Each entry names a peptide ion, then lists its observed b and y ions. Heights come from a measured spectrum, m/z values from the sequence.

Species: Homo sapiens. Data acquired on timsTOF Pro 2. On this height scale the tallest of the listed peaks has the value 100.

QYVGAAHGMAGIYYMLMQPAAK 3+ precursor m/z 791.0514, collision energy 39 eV
645.339 / 100 (y6),
386.240 / 89 (y4),
578.782 / 74 (b12^2),
522.240 / 48 (b11^2),
889.463 / 45 (y8),
1043.473 / 45 (b11),
891.430 / 44 (y16^2),
1328.674 / 44 (y11),
514.298 / 38 (y5),
990.978 / 38 (y19^2),
660.314 / 38 (b13^2),
926.949 / 37 (y17^2),
493.729 / 34 (b10^2),
1385.696 / 32 (y12),
1052.527 / 30 (y9),
391.198 / 27 (b3),
784.374 / 25 (b8),
1156.557 / 23 (b12),
1215.590 / 22 (y10),
758.423 / 18 (y7),
1122.044 / 18 (y21^2),
741.845 / 14 (b14^2),
1040.512 / 14 (y20^2)

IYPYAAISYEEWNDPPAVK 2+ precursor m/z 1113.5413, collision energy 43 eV
1042.524 / 100 (b9),
511.324 / 96 (y5),
374.207 / 91 (b3),
679.345 / 88 (b6),
537.271 / 82 (b4),
1055.516 / 63 (y9),
1184.558 / 59 (y10),
608.308 / 53 (b5),
792.429 / 51 (b7),
1434.654 / 43 (y12),
1600.732 / 43 (b13),
1689.812 / 35 (y15),
879.461 / 34 (b8),
1547.738 / 31 (y13),
1300.610 / 13 (b11)

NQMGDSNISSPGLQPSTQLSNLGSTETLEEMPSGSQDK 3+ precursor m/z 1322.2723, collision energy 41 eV
947.389 / 100 (b9),
978.420 / 83 (y9),
1268.590 / 75 (y24^2),
1301.579 / 70 (b13),
849.377 / 69 (y8),
1220.546 / 69 (y11),
1034.421 / 68 (b10),
747.273 / 67 (b7),
621.284 / 63 (y6),
1107.462 / 58 (y10),
860.357 / 56 (b8),
1466.198 / 56 (y28^2),
961.936 / 36 (y18^2),
718.337 / 34 (y7),
1429.638 / 31 (b14)

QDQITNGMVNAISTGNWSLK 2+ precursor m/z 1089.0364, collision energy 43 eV
1172.536 / 100 (b11),
1692.837 / 86 (y16),
1289.685 / 78 (y12),
533.308 / 76 (y4),
888.388 / 70 (b8),
987.456 / 70 (b9),
704.373 / 63 (y6),
1591.790 / 59 (y15),
1285.620 / 57 (b12),
586.283 / 56 (b5),
805.420 / 47 (y7),
892.452 / 43 (y8),
1420.725 / 39 (y13),
485.235 / 37 (b4),
1477.747 / 33 (y14),
700.326 / 30 (b6),
372.151 / 28 (b3),
1005.536 / 27 (y9),
1190.616 / 11 (y11)